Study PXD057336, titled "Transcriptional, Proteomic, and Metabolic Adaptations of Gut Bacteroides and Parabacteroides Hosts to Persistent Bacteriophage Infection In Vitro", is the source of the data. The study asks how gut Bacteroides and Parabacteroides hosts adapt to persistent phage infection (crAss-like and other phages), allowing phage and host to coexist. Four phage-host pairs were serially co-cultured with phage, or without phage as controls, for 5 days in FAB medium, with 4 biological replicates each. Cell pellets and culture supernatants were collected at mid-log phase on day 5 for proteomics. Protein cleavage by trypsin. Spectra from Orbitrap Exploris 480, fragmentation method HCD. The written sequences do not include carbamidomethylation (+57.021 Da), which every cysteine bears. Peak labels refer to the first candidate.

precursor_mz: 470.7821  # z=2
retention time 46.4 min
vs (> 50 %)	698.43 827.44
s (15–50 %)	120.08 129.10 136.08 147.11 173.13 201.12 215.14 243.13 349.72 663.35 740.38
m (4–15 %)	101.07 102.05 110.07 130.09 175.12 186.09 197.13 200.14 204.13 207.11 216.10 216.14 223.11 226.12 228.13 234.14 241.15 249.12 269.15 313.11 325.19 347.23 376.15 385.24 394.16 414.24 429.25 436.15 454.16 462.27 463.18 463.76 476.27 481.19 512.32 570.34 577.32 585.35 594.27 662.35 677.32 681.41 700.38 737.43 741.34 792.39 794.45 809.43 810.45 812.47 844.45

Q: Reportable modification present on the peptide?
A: Modifications to report: none.

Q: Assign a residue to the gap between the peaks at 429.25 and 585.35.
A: Difference 156.10, in line with arginine (R) (residue mass 156.10).

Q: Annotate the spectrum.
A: 147.11 -> y1 +K, 204.13 -> y2 +G, 429.25 -> y4 +PQ, 585.35 -> y5 +R, 698.43 -> y6 +I, 349.72 -> y6++, 414.24 -> y7++ +E, 243.13 -> b2 +IE, 512.32 -> b4 +IR, 737.43 -> b6 +PQ, 794.45 -> b7 +G, 129.10 -> y1-H2O, 130.09 -> y1-NH3, 681.41 -> y6-NH3, 810.45 -> y7-NH3, 215.14 -> a2, 462.27 -> p-NH3++, 101.07 -> Q immonium, 102.05 -> E immonium

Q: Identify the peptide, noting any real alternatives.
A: IEIRPQGK - 99%

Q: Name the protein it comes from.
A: Ion-translocating oxidoreductase complex subunit B (rnfB, Q8AA48, Bacteroides thetaiotaomicron), residues 188 to 195; number of other genes with the same peptide: 2.

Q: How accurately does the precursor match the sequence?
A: The calculated value is m/z 470.7824, and the resulting error is -0.5 ppm.

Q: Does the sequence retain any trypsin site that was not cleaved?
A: The peptide contains none.

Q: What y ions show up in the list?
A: y1, y2, y4, y5, y6 and y7.